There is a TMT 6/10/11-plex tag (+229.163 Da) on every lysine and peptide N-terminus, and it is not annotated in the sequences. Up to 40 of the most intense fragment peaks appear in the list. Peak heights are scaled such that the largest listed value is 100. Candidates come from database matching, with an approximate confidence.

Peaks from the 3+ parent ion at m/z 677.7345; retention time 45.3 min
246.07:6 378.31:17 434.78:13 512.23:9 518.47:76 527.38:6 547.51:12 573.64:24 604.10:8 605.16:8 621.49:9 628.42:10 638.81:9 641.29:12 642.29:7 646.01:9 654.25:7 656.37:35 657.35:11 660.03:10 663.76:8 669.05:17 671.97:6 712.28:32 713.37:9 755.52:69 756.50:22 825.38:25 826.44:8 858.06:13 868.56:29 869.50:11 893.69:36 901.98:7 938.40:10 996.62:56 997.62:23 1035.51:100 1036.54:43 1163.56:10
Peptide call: ALIEVLQPLIAEHQ(deam)AR, probability 98%
Chemical formula: C89[13C]4H156N23[15N]O26 | Theoretical neutral mass: 2030.1727 Da | Precursor error: +4.4 ppm | Backbone bonds with an ion: 11 of 15 | Protein match: Tryptophan--tRNA ligase, cytoplasmic (WARS1, P23381) | Location: 433-448 | Species: Homo sapiens | Measured neutral mass: 2030.182 Da | Order taken from the database: A1-I3, H13-Q14, A15-R16
Fragment ions: 1035.51 [y9] | 518.47 [y9(2+)] | 755.52 [b5] | 996.62 [b7] | 1036.54 [y9 13C] | 893.69 [b14(2+)] | 656.37 [b4] | 712.28 [y6] | 868.56 [b6] | 825.38 [y7] | 997.62 [b7 13C] | 756.50 [b5 13C] | 378.31 [b5(2+)] | 434.78 [b6(2+)] | 641.29 [y5] | 547.51 [b8(2+)] | 657.35 [b4 13C] | 869.50 [b6 13C] | 938.40 [y8] | 1163.56 [y10] | 628.42 [a4] | 713.37 [y6 13C] | 512.23 [y4] | 638.81 [y11(2+)] | 604.10 [b9(2+)] | 826.44 [y7 13C] | 671.97 [prec-H2O(3+)] | 246.07 [y2] | 527.38 [b3]

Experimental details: Sample from Homo sapiens. Proteolysis was carried out with trypsin. Spectra from Orbitrap Fusion Lumos, fragmentation method CID. Fragment masses are of low resolution, good to about 0.5 m/z.